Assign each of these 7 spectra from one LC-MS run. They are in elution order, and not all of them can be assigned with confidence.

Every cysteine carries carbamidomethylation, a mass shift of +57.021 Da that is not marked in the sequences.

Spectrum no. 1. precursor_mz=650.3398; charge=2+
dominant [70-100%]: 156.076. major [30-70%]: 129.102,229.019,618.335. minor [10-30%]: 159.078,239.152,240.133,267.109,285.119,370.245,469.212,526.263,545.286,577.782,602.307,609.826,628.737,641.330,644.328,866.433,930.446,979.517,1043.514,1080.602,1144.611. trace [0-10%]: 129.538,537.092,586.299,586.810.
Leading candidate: KQIM(ox)KEIQEH - 99%
Modifications: oxidation on M4
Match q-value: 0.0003
Observed mass: 1298.665 Da
Annotated peaks: 156.076 [y1], 239.152 [b2-H2O], 240.133 [b2-NH3], 267.109 [y2-H2O], 285.119 [y2], 370.245 [b3], 526.263 [y4], 577.782 [y9-NH3²⁺], 586.299 [y9²⁺], 641.330 [prec-H2O²⁺], 866.433 [y7-CH4SO], 930.446 [y7], 979.517 [y8-CH4SO], 1043.514 [y8], 1080.602 [b9-CH4SO], 1144.611 [b9]

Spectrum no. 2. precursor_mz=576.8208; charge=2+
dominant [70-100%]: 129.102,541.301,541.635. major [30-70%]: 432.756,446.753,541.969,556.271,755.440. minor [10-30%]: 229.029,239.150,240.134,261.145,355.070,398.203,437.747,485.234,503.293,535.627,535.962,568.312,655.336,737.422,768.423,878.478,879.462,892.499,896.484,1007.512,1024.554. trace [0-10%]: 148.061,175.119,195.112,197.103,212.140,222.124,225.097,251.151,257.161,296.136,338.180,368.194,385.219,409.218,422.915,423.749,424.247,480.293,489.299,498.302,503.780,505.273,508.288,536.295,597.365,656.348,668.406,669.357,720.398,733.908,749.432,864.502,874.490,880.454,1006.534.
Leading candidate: KQQLVASHLE - 99%
Modifications: none
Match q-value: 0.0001
Observed mass: 1151.627 Da
Annotated peaks: 148.061 [y1], 197.103 [internal SH-CO], 225.097 [internal SH], 239.150 [b2-H2O], 240.134 [b2-NH3], 251.151 [internal HL], 257.161 [b2], 261.145 [y2], 296.136 [internal ASH], 338.180 [internal SHL], 368.194 [b3-NH3], 385.219 [b3], 398.203 [y3], 409.218 [internal ASHL], 437.747 [b8-H2O²⁺], 446.753 [b8²⁺], 480.293 [b4-H2O], 485.234 [y4], 498.302 [b4], 503.293 [b9²⁺], 556.271 [y5], 568.312 [prec-NH3²⁺], 597.365 [b5], 655.336 [y6], 668.406 [b6], 737.422 [b7-H2O], 755.440 [b7], 768.423 [y7], 864.502 [a8], 874.490 [b8-H2O], 878.478 [y8-H2O], 879.462 [y8-NH3], 892.499 [b8], 896.484 [y8], 1006.534 [y9-H2O], 1007.512 [y9-NH3]

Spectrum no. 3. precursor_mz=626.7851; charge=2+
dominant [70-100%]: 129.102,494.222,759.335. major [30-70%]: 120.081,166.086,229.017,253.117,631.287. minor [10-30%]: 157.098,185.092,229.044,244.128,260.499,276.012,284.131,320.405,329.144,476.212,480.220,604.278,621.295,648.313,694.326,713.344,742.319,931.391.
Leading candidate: KCENVQPSGSF - 90%
Modifications: only the fixed ones
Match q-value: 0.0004
Observed mass: 1251.556 Da
Annotated peaks: 120.081 [Imm-F], 157.098 [internal PS-CO], 166.086 [y1], 185.092 [internal PS], 253.117 [y2], 329.144 [internal PSGS], 476.212 [y5-H2O], 494.222 [y5], 604.278 [y6-H2O], 631.287 [b5], 742.319 [b6-NH3], 759.335 [b6]

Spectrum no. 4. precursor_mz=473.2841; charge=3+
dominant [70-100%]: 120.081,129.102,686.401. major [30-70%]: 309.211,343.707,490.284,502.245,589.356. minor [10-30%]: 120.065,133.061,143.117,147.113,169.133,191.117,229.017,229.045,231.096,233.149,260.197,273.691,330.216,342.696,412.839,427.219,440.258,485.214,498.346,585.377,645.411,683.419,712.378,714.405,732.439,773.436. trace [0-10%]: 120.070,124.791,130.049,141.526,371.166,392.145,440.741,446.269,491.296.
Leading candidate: KKAVAFSPVTELK - 99%
Modifications: none
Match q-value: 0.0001
Observed mass: 1416.830 Da
Annotated peaks: 120.081 [Imm-F], 129.102 [b2²⁺], 147.113 [y1], 231.096 [internal TE], 260.197 [y2], 343.707 [y6²⁺], 427.219 [internal PVTE], 490.284 [y4], 498.346 [b5], 589.356 [y5], 645.411 [b6], 686.401 [y6], 732.439 [b7], 773.436 [y7]

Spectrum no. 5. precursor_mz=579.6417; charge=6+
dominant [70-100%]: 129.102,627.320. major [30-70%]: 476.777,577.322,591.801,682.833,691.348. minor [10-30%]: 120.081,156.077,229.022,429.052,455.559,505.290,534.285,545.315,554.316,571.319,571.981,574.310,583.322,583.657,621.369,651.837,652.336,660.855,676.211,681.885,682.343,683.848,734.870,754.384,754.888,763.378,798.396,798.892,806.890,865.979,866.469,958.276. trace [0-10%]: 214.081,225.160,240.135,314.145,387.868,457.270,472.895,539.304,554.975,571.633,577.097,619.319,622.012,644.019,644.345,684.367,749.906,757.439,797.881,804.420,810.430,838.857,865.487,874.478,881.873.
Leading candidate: KISVPPVRNLHQSGFSLSGSQADDHIARRTAQ - 90%
Modifications: none
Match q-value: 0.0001
Observed mass: 3471.807 Da
Annotated peaks: 120.081 [Imm-F], 225.160 [b2-NH3], 457.270 [b12³⁺], 476.777 [y8²⁺], 505.290 [b14³⁺], 534.285 [y9²⁺], 554.316 [b15³⁺], 583.322 [b16³⁺], 583.657 [b16³⁺+i], 591.801 [y10²⁺], 621.369 [b11²⁺], 627.320 [y11²⁺], 682.343 [y12-H2O²⁺], 682.833 [y12-NH3²⁺], 691.348 [y12²⁺], 734.870 [y13²⁺], 754.384 [y14-H2O²⁺], 754.888 [y14-H2O²⁺+i], 757.439 [b14²⁺], 763.378 [y14²⁺], 797.881 [y15-H2O²⁺], 806.890 [y15²⁺], 865.487 [b16-H2O²⁺], 865.979 [b16-NH3²⁺], 874.478 [b16²⁺]

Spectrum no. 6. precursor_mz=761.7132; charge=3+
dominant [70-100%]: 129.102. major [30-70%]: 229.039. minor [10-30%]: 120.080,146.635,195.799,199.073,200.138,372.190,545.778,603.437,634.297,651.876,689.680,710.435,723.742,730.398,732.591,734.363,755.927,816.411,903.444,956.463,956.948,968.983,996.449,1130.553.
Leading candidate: KQDPFQESGLHLSPTAAEAKE - 90%
Modifications: none
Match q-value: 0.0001
Observed mass: 2282.118 Da
Annotated peaks: 120.080 [b2-H2O²⁺], 372.190 [b3], 634.297 [b11²⁺], 734.363 [b13²⁺], 816.411 [y8], 903.444 [y9], 956.463 [y18²⁺], 968.983 [b18²⁺], 1130.553 [b10]

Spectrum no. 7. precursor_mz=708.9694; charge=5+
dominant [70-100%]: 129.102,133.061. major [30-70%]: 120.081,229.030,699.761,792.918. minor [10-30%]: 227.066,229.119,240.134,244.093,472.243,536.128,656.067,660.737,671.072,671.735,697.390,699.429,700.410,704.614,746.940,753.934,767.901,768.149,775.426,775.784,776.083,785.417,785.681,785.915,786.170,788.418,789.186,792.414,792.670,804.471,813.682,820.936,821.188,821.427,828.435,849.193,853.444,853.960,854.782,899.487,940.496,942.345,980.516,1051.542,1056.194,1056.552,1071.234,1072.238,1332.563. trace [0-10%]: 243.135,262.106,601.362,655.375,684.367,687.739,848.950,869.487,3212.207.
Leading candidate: KEVDPQGLRTIGVITKLDLMDEGTDARDVLEN - 60% / anything else - 40%
Observed mass: 3539.811 Da
Annotated peaks: 133.061 [y1], 240.134 [b2-H2O], 244.093 [y2-H2O], 262.106 [y2], 472.243 [b4], 655.375 [b18³⁺], 697.390 [b13²⁺], 753.934 [b14²⁺], 804.471 [b15²⁺]

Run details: Species sampled: Homo sapiens. Sample details: material: frontal cortex; clinical group: Alzheimer's disease. Digestion protease: Lys-N. Peptides were fragmented with HCD and the spectra were recorded on Orbitrap Eclipse.